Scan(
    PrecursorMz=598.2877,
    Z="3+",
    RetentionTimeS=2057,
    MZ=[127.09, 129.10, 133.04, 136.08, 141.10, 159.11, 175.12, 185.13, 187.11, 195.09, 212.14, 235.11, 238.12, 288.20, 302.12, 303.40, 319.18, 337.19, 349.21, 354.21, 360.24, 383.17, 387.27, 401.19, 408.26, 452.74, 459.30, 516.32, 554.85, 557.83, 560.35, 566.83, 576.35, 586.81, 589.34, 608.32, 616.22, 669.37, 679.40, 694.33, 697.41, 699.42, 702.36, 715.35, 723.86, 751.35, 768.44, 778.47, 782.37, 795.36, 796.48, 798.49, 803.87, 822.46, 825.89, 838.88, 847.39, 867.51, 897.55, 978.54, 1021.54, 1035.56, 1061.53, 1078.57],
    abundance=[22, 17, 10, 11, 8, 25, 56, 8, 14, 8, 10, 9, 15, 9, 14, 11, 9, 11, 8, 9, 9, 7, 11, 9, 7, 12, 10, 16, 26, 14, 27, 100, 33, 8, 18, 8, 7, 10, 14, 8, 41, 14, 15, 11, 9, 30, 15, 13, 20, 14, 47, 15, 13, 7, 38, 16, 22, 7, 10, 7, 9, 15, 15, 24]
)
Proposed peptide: VSC[+57.0215]SSGHGYNGK[+43.0058]EVIR 55%
Peak assignments: 133.04 C(cam) immonium; 136.08 Y immonium; 159.11 a(2); 175.12 y(1); 187.11 b(2); 288.20 y(2); 387.27 y(3); 516.32 y(4); 608.32 y(10) 2+; 715.35 y(13)-NH3 2+; 723.86 y(13) 2+; 795.36 y(14)-NH3 2+; 803.87 y(14) 2+; 838.88 y(15)-NH3 2+; 847.39 y(15) 2+; 1021.54 y(8); 1061.53 y(9)-NH3; 1078.57 y(9)

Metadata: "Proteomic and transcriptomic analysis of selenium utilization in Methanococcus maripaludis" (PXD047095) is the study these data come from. The material is from Methanococcus maripaludis. The study asks which genes and proteins of the methanogenic archaeon Methanococcus maripaludis respond to selenium supply. Five replicate cultures grown with selenite (culture 0) were serially passaged eight times in selenium-free medium (cultures 1 to 8), and the proteome and transcriptome of selenium-adequate and selenium-depleted cells were compared. Selenium sources and putative transporter mutants were further tested with a reporter strain. Sample details: strain: JJ (DSM 2067); genome: CP026606; material: cells; medium: McSe medium. Protein cleavage by trypsin. For these measurements the instrument was Q Exactive and fragmentation was done by HCD.